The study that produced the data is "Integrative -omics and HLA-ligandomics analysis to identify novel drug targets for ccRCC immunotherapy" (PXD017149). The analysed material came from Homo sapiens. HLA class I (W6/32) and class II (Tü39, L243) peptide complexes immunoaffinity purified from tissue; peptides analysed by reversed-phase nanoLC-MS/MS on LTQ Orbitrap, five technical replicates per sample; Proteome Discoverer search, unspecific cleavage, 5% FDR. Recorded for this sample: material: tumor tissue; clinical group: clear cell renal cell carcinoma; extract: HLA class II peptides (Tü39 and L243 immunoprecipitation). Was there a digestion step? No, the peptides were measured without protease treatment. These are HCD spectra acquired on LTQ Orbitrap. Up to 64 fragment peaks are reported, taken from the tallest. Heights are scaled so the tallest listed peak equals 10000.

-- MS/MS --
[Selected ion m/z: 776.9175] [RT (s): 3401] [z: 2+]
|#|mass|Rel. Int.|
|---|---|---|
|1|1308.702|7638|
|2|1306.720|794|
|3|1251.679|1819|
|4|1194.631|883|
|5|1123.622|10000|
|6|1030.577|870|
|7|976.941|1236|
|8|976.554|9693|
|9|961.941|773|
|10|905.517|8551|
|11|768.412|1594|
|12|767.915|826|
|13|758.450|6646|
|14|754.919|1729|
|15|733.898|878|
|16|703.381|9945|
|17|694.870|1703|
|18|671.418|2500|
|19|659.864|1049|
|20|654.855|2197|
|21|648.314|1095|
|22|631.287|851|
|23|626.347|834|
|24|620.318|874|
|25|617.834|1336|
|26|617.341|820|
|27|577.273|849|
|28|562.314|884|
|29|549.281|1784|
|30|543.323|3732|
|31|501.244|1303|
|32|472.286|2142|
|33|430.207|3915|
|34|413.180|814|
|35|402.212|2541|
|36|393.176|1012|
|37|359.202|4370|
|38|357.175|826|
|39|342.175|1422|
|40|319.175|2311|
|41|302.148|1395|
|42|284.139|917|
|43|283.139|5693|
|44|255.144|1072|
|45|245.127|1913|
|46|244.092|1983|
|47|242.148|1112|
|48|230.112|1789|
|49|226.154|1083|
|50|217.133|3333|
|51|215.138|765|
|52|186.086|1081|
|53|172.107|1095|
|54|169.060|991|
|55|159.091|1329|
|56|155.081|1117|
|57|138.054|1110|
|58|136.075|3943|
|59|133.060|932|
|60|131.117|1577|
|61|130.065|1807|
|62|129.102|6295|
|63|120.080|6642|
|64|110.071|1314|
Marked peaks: 120.080 = Imm-F, 155.081 = internal PG, 186.086 = internal GQ, 217.133 = a2, 245.127 = b2, 283.139 = internal PGQ, 284.139 = b3-H2O, 302.148 = b3, 342.175 = y3-NH3, 359.202 = y3, 402.212 = a4, 413.180 = b4-NH3, 430.207 = b4, 472.286 = y4, 501.244 = internal PGQFA, 543.323 = y5, 549.281 = a5, 562.314 = y10 2+, 577.273 = b5, 617.341 = y11-H2O 2+, 617.834 = y11-NH3 2+, 620.318 = a6, 626.347 = y11 2+, 631.287 = b6-NH3, 648.314 = b6, 654.855 = y12 2+, 671.418 = y6, 694.870 = y13-NH3 2+, 703.381 = y13 2+, 758.450 = y7, 767.915 = prec-H2O 2+, 905.517 = y8, 976.554 = y9, 1123.622 = y10, 1194.631 = b11, 1251.679 = y11, 1308.702 = y12
Proposed sequence: FPGQFAFSKALPRS
ID confidence: confident, 99%
Molecular formula: C74H109N19O18
Monoisotopic mass: 1551.8198 Da
Mass error: +0.4 ppm
Backbone bonds with an ion: 11 of 13
Taxon: Homo sapiens